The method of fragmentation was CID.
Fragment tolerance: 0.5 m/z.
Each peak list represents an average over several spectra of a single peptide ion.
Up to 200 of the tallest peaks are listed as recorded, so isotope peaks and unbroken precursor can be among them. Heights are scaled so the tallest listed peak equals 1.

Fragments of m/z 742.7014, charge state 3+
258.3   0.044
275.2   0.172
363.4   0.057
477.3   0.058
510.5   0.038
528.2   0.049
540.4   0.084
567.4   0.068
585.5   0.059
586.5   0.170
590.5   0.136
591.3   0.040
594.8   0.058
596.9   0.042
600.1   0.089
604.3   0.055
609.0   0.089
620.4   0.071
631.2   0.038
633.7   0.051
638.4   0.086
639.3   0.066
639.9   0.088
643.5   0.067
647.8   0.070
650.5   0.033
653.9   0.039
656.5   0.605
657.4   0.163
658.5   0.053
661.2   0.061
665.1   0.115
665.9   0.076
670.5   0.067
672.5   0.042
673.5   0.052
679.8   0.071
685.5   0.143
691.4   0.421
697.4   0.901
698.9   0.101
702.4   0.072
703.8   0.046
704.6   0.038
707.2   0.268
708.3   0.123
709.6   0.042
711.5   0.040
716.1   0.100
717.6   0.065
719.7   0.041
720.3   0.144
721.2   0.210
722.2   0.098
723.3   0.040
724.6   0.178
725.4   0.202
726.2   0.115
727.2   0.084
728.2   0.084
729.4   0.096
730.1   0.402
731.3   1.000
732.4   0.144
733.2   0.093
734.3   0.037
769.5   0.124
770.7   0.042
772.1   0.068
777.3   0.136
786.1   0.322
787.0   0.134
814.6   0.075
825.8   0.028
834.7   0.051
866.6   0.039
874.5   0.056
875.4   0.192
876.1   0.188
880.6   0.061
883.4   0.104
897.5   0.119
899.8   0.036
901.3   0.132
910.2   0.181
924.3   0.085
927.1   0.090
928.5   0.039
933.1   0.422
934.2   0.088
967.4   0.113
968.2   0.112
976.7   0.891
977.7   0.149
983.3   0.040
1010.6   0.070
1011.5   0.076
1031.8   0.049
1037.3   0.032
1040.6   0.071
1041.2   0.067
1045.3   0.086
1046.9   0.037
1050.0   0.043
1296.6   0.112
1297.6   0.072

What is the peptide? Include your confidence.
1) HHSDGSVSQSGHLQLPPVTDK (confidence 99%)

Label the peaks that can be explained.
275.2	b_2
477.3	b_4
540.4	b_11^2
609.0	b_12^2
638.4	y_6-H2O
656.5	y_6
657.4	y_6 iso1
697.4	y_20^3
720.3	b_7
729.4	b_14^2
769.5	y_7
786.1	b_15^2
834.7	b_16^2
875.4	y_17^2
883.4	b_17^2
897.5	y_8
933.1	y_18^2
976.7	y_19^2
1010.6	y_9
1040.6	b_20^2
1045.3	y_20^2